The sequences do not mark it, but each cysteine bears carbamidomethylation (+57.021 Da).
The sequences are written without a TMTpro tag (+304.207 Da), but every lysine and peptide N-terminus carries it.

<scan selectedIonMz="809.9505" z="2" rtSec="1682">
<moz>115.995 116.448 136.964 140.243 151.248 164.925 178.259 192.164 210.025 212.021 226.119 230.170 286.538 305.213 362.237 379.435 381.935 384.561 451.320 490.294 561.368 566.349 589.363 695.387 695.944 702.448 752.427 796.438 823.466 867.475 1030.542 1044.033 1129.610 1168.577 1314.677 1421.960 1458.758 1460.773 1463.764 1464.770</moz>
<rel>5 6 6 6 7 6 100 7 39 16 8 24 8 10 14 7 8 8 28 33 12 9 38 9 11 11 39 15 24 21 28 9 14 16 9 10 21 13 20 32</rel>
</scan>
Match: GQVYATEDK (99%)
Modifications: only the fixed ones
Molecular formula: C59[13C]14H117N13[15N]4O23
Mass error: +0.3 ppm
Backbone bonds with an ion: 8 of 8
Source protein: Popeye domain-containing protein 1 (Popdc1, Q9ES83)
Residues: 158-166
Species: Mus musculus
Neutral mass: 1617.886 Da
Order not shown by the fragments: none
Peak labels: 305.213 tag ion, 362.237 b(1), 451.320 y(1), 490.294 b(2), 561.368 a(3), 566.349 y(2), 589.363 b(3), 695.387 y(3), 752.427 b(4), 796.438 y(4), 823.466 b(5), 867.475 y(5), 1030.542 y(6), 1129.610 y(7), 1168.577 b(8)

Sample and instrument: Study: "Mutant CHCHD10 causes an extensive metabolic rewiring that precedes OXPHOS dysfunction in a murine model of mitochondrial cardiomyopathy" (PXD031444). Sample organism: Mus musculus. The sample: material: heart. Digestion protease: trypsin. Fragmentation by HCD; spectra measured on Orbitrap Fusion Lumos.